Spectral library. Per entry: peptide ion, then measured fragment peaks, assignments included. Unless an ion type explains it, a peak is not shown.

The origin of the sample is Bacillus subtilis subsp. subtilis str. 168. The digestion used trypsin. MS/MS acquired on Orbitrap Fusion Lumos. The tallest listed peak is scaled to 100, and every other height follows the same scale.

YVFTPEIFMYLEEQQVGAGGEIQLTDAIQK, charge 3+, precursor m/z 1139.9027
235.1439 37 a(2)
263.1391 41 b(2)
275.1712 29 y(2)
388.2556 20 y(3)
410.2070 20 b(3)
485.2354 20 internal EQQV
511.2546 40 b(4)
574.3192 33 y(5)
675.3663 32 y(6)
700.8734 32 y(14) 2+
788.4506 34 y(7)
850.4338 23 b(7)
869.4608 17 y(17)-H2O 2+
916.5098 44 y(8)
997.5005 27 b(8)
1029.5928 33 y(9)
1158.6292 17 y(10)
1215.6577 50 y(11)
1272.6791 77 y(12)
1291.6062 20 b(10)
1292.6108 27 b(10) isotope
1343.7140 20 y(13)
1344.7185 20 y(13) isotope
1400.7374 100 y(14)
1404.6904 18 b(11)
1454.2206 23 y(26) 2+
1499.8040 21 y(15)
1500.8068 31 y(15) isotope
Match confidence: firm, 99%

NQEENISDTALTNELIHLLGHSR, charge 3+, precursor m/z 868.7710
226.0821 22 b(2)-NH3
243.1087 42 b(2)
262.1511 21 y(2)
372.1510 18 b(3)
456.2320 17 y(4)
682.3992 15 y(6)
728.3195 22 b(6)
787.4446 13 y(14) 2+
819.4572 21 y(7)
863.0991 14 precursor-NH3 3+
895.4806 16 y(16) 2+
932.5417 12 y(8)
938.9972 100 y(17) 2+
995.5398 19 y(18) 2+
996.0412 34 y(18) 2+ isotope
1052.5575 28 y(19) 2+
1108.5757 15 y(20)-NH3 2+
1117.0809 41 y(20) 2+
1173.0966 16 y(21)-NH3 2+
1181.6025 46 y(21) 2+
1288.7043 11 y(11)
Match confidence: firm, 99%